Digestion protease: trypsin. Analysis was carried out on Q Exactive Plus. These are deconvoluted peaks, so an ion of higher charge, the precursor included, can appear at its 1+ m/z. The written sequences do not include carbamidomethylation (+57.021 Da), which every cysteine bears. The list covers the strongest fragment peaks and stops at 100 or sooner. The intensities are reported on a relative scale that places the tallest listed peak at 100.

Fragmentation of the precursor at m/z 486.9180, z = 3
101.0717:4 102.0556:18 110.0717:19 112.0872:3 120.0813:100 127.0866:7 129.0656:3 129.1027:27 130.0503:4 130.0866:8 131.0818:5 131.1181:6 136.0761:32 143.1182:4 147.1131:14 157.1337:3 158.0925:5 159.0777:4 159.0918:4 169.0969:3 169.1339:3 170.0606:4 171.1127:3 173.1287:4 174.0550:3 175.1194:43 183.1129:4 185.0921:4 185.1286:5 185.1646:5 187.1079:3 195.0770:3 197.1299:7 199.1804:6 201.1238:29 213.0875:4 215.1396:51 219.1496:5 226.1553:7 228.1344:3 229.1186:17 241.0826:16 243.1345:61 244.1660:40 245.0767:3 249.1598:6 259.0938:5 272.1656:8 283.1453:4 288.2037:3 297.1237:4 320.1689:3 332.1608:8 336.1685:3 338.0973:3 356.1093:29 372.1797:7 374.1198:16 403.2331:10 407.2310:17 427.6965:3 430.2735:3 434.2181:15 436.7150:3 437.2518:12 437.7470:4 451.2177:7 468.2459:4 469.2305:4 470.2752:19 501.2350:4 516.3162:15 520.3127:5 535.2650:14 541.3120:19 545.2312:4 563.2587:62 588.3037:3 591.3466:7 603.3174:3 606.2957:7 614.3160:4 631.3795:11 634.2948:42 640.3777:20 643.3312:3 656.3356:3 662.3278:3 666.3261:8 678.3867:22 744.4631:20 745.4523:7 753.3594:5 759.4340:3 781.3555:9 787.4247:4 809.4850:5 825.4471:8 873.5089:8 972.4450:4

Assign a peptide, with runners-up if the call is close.
RYNEAFSAIYPK
Estimated probability: 99%
Alternatives: nothing close

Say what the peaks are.
E immonium = 102.0556, R-NH3 immonium = 112.0872, F immonium = 120.0813, y1-H2O = 129.1027, y1-NH3 = 130.0866, Y immonium = 136.0761, y1 = 147.1131, y2-H2O = 226.1553, y2 = 244.1660, b2 = 320.1689, y3 = 407.2310, b3 = 434.2181, y4 = 520.3127, a4 = 535.2650, b4 = 563.2587, y5 = 591.3466, a5 = 606.2957, b5 = 634.2948, y6 = 678.3867, b6 = 781.3555, y7 = 825.4471